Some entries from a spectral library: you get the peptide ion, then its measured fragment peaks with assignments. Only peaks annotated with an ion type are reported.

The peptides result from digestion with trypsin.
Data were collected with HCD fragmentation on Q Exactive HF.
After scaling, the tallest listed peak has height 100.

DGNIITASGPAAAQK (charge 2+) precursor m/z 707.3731
> 129.10 = 21 (y(1)-H2O)
> 130.09 = 6 (y(1)-NH3)
> 147.11 = 14 (y(1))
> 173.06 = 12 (b(2))
> 199.18 = 19 (int II-CO)
> 215.14 = 6 (int IT)
> 227.18 = 10 (int II)
> 240.13 = 6 (int PAA)
> 257.16 = 5 (y(2)-H2O)
> 258.15 = 11 (y(2)-NH3)
> 259.11 = 6 (a(3))
> 269.09 = 9 (b(3)-H2O)
> 275.17 = 7 (y(2))
> 287.10 = 100 (b(3))
> 346.21 = 15 (y(3))
> 372.19 = 26 (a(4))
> 400.18 = 34 (b(4))
> 417.25 = 12 (y(4))
> 585.34 = 13 (y(6))
> 642.36 = 25 (y(7))
> 729.39 = 30 (y(8))
> 800.43 = 25 (y(9))
> 901.48 = 66 (y(10))
> 1014.56 = 44 (y(11))
Certainty: confident

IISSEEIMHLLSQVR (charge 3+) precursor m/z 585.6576
> 173.13 = 20 (int IS-CO)
> 175.12 = 27 (y(1))
> 199.18 = 100 (a(2))
> 201.12 = 21 (int IS)
> 215.14 = 8 (int EI-CO)
> 217.08 = 7 (int SE)
> 227.18 = 21 (b(2))
> 243.13 = 6 (int EI)
> 259.09 = 10 (int EE)
> 346.13 = 6 (int SEE)
> 426.76 = 13 (y(7)²⁺)
> 433.16 = 20 (int SSEE)
> 489.28 = 20 (y(4))
> 602.36 = 29 (y(5))
> 715.45 = 33 (y(6))
> 764.90 = 37 (y(13)²⁺)
> 852.51 = 43 (y(7))
> 983.55 = 40 (y(8))
> 1096.63 = 9 (y(9))
Certainty: confident